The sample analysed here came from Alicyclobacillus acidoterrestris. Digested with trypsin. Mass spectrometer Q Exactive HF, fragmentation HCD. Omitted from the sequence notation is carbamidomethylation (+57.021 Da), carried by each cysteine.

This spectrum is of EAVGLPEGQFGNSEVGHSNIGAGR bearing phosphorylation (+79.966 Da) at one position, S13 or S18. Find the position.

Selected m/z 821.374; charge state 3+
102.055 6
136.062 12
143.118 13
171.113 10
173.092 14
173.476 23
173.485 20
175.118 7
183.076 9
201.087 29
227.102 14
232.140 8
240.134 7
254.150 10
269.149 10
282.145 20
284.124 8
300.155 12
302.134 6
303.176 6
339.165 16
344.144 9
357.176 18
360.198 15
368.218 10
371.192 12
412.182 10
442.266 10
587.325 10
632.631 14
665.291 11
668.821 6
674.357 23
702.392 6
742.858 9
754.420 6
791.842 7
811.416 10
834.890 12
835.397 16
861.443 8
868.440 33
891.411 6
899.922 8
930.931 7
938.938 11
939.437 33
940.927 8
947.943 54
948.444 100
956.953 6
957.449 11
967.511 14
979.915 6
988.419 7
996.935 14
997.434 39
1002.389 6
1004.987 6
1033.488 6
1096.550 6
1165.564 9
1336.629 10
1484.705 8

It is on S13, making the peptide EAVGLPEGQFGNS(ph)EVGHSNIGAGR. Judged by y7 at 674.357, y9 at 868.440 and y10 at 967.511, the fit is to S13 and not to S18.

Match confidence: 99%
Fragment annotation: {"a1": 102.06, "internal AV-CO": 143.12, "internal AV": 171.11, "a2": 173.09, "y1": 175.12, "b2-H2O": 183.08, "b2": 201.09, "internal PE": 227.10, "y2": 232.14, "b3-H2O": 282.15, "internal PEG": 284.12, "b3": 300.16, "y3": 303.18, "b4-H2O": 339.17, "b4": 357.18, "y4": 360.20, "internal PEGQ": 412.18, "y6": 587.33, "y14-H3PO4^2+": 668.82, "y7": 674.36, "y8": 811.42, "y17-H3PO4^2+": 834.89, "y17-H3PO4^2+ isotope": 835.40, "y9": 868.44, "y19-H3PO4^2+": 947.94, "y19-H3PO4^2+ isotope": 948.44, "y10": 967.51, "y19-NH3^2+": 988.42, "y19^2+": 996.94, "y11": 1096.55, "y12-H3PO4": 1165.56, "y14-H3PO4": 1336.63}